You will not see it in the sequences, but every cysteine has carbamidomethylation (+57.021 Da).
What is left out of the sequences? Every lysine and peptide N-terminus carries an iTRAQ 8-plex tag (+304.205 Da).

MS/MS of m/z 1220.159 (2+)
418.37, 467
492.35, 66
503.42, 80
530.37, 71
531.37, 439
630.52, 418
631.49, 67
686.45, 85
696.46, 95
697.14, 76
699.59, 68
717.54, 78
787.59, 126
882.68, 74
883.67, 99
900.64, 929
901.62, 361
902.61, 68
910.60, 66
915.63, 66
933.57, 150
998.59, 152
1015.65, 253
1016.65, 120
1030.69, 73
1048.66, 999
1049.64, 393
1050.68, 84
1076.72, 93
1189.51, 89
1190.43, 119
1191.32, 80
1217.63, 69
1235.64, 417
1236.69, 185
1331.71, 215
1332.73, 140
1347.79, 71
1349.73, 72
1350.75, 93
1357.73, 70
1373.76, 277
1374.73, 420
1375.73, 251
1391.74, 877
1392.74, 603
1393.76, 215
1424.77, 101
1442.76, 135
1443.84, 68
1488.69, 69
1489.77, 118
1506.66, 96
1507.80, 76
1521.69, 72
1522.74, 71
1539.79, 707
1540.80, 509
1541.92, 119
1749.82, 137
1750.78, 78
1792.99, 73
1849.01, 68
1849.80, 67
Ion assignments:
418.37: b1
503.42: a2
530.37: y4
531.37: b2
630.52: b3
631.49: b3 isotope
686.45: y6
696.46: y12 2+
699.59: b4-H2O
717.54: b4
787.59: y7
882.68: y8-H2O
883.67: y8-NH3
900.64: y8
901.62: y8 isotope
915.63: b6-H2O
933.57: b6
998.59: y9-NH3
1015.65: y9
1016.65: y9 isotope
1030.69: b7-H2O
1048.66: b7
1049.64: b7 isotope
1076.72: b17 2+
1373.76: y12-H2O
1391.74: y12
1392.74: y12 isotope
1424.77: b10
1488.69: y13-H2O
1489.77: y13-NH3
1506.66: y13
1507.80: y13 isotope
1539.79: b11
1540.80: b11 isotope
Best hit: LLVSSEDYGRDLTGVQNLR
Reliability: 99%
Competing matches: none found
Theoretical neutral mass: 2438.3072 Da
Observed mass: 2438.303 Da
Residues whose order the peaks leave open: S5-E6, Y8-R10, G14-V15, Q16-N17, L18-R19

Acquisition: This one is from Rattus rattus. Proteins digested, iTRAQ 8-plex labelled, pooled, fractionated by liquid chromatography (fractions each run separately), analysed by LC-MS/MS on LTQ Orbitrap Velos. Recorded for this sample: material: INS-1E insulinoma cells; strain: INS-1E. The protease here was trypsin. Acquired on LTQ Orbitrap Velos with CID. MS2 resolution: low (0.5 m/z tolerance).